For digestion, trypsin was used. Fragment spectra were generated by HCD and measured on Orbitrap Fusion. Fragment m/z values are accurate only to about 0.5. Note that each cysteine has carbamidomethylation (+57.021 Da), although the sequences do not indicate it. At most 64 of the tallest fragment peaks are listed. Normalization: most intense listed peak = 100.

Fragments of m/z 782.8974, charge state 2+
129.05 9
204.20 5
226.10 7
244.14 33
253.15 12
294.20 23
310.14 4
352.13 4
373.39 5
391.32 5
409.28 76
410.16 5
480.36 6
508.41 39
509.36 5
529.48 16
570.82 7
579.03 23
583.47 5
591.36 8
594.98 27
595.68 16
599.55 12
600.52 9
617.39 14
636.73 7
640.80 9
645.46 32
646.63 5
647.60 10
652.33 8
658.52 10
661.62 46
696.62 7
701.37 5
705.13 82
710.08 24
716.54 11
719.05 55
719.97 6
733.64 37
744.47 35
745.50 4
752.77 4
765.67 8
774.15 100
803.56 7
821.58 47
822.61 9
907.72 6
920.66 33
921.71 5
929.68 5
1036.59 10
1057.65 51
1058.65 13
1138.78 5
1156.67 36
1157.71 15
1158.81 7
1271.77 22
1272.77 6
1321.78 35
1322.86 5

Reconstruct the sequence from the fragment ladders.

The neutral mass calculated from the precursor m/z 782.8974 and charge 2+ is 1563.780 Da.

y series, read from the C-terminus, starting from water plus a proton (19.018):
y2 244.14: +225.12 = possibly K/Q + P (order not shown)
y3 373.39: +129.25 = E
y4 529.48: +156.09 = R
y5 658.52: +129.04 = E
y6 821.58: +163.06 = Y
y7 920.66: +99.08 = V
y8 1057.65: +136.99 = H
y9 1156.67: +99.02 = V
y10 1271.77: +115.10 = D
Taking the last y ion from MH+ leaves 293.02 = possibly H + R (order not shown)

From a start of one proton (1.007), the b ions read from the N-terminal end:
b(n) 294.20: +293.19 = possibly H + R (order not shown)
b(n) 409.28: +115.08 = D
b(n) 508.41: +99.13 = V
b(n) 645.46: +137.05 = H
b(n) 744.47: +99.01 = V
b(n) 907.72: +163.25 = Y
b(n) 1036.59: +128.87 = E
b(n) 1321.78: +285.19 = possibly E + R, or V + W (order not shown)
From the final b ion to the whole peptide (MH+ minus water): 225.00 = possibly K/Q + P (order not shown)

Reading, N- to C-terminus: {293.19}DVHVYERE{225.12} (unresolved stretches are given as masses).

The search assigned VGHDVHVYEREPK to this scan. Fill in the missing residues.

Gap 293.19 -> VGH (293.149)
Gap 225.12 -> PK (225.148)
Peptide mass: 1563.779 Da (calculated).

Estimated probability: 0.99
Explained peaks: 774.15: parent-H2O++, 705.13: y11++, 409.28: b4+, 1057.65: y8+, 821.58: y6+, 661.62: b11++, 508.41: b5+, 733.64: y12++, 1156.67: y9+, 744.47: b7+, 1321.78: b11+, 920.66: y7+, 244.14: y2+, 645.46: b6+, 710.08: b12++, 579.03: y9++, 294.20: b3+, 1271.77: y10+, 529.48: y4+, 1157.71: y9+ isotope, 617.39: a6+, 1058.65: y8+ isotope, 716.54: a7+, 658.52: y5+, 1036.59: b9+, 822.61: y6+ isotope, 636.73: y10++, 803.56: y6-H2O+, 907.72: b8+, 1272.77: y10+ isotope, 480.36: a5+, 373.39: y3+, 1138.78: y9-H2O+, 1322.86: b11+ isotope, 391.32: b4-H2O+, 509.36: b5+ isotope, 646.63: b6+ isotope, 921.71: y7+ isotope, 410.16: b4+ isotope, 745.50: b7+ isotope